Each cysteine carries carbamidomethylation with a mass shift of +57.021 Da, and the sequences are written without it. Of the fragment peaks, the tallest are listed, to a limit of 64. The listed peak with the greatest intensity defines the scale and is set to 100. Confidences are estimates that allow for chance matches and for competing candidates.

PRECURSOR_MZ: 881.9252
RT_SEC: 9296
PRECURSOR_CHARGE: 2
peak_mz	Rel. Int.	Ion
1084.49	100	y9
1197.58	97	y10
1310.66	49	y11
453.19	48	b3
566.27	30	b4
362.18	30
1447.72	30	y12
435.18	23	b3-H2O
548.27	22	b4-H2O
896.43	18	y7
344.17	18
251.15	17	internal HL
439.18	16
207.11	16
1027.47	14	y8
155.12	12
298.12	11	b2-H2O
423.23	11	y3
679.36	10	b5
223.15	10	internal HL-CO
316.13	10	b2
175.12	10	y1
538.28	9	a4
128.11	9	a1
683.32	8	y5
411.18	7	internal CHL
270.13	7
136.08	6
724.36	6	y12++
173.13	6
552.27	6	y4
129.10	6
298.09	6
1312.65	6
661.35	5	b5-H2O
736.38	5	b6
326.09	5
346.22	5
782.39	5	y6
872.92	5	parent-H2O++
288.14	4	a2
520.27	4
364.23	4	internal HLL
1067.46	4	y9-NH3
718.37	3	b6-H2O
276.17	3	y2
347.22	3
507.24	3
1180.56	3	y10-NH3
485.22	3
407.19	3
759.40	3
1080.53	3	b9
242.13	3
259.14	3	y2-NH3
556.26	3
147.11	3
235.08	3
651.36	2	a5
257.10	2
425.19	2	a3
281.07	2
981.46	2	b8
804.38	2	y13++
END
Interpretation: [Acetyl]-LCHLLGMNVMEFTR (85%); alternatively none of these (15%)
Modifications: acetylation on the N-terminus | Chemical formula: C76H123N21O21S3 | Bonds covered: 13 of 13 | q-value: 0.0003 | Protein match: Myosin-10 (Myh10, Q61879) | Location: 381-394 | Protein's organism: Mus musculus

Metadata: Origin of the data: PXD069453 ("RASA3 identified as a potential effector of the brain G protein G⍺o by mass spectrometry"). Biological source: Mus musculus. The sample: material: whole brain lysate immunoprecipitate; treatment: anti-Gαo IP, GDP; dose: 100 µM nucleotide; extract: gel plug in-gel tryptic digest. The proteins had been digested by trypsin. Which instrument? Q Exactive Plus.